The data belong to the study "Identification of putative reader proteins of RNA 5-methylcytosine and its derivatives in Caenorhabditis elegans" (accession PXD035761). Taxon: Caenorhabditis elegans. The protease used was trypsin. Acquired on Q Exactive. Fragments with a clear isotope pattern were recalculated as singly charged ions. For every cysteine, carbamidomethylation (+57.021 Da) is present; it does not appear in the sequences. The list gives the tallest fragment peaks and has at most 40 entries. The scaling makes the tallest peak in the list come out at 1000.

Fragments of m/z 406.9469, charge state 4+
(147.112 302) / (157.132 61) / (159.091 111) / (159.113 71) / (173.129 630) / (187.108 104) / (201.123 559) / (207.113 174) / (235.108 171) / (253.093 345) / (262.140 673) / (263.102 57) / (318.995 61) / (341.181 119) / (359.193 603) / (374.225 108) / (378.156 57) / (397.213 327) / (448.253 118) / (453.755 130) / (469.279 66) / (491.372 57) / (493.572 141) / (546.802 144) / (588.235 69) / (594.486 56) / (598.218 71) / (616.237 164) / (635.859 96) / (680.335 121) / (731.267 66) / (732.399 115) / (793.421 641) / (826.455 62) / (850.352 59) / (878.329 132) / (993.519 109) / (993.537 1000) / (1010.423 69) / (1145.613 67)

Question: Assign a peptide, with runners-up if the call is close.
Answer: FDHESFDFLKPDK
Reliability: near certain

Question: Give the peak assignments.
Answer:
y_1 147.112
a_2 235.108
y_2 262.140
b_2 263.102
y_3-H2O 341.181
y_3 359.193
y_6(2+) 374.225
y_4-H2O 469.279
b_5-H2O 598.218
b_5 616.237
b_7 878.329

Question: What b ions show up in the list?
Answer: b2, b5 and b7.

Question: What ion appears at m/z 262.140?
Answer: The peak at m/z 262.140 is the ion y_2, which here means the last 2 residues (DK), charge 1+.

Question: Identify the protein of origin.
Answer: DNA mismatch repair protein (msh-6, Q9N3T8), residues 209 to 221.

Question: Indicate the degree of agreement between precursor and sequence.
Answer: Taking 406.9465 as the calculated m/z, the error equals +1.0 ppm.